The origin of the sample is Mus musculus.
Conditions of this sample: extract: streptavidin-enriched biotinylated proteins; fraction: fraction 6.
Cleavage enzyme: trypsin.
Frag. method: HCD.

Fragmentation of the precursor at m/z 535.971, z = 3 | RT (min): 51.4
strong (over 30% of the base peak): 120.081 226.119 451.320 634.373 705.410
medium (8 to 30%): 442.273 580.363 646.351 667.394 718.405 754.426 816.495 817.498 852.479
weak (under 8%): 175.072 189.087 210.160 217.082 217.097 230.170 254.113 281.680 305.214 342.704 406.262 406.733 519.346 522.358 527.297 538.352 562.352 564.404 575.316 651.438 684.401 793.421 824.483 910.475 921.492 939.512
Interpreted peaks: 120.081 [imm. F]; 175.072 [int. SS]; 189.087 [int. SE-CO]; 217.082 [int. SE]; 281.680 [y2-H2O²⁺]; 305.214 [tag ion]; 406.262 [b1]; 451.320 [y1]; 519.346 [b2]; 562.352 [y2-H2O]; 580.363 [y2]; 634.373 [b3]; 667.394 [y3]; 705.410 [b4]; 754.426 [y4]; 824.483 [a5]; 852.479 [b5]; 921.492 [b6-H2O]; 939.512 [b6]
Ranking: {"[TMTpro]-TLDAFSSEK[TMTpro]": "firm, 99%"}
Calculated monoisotopic mass: 1604.8907 Da; Share of listed intensity explained: 72%; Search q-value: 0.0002; Organism: Mus musculus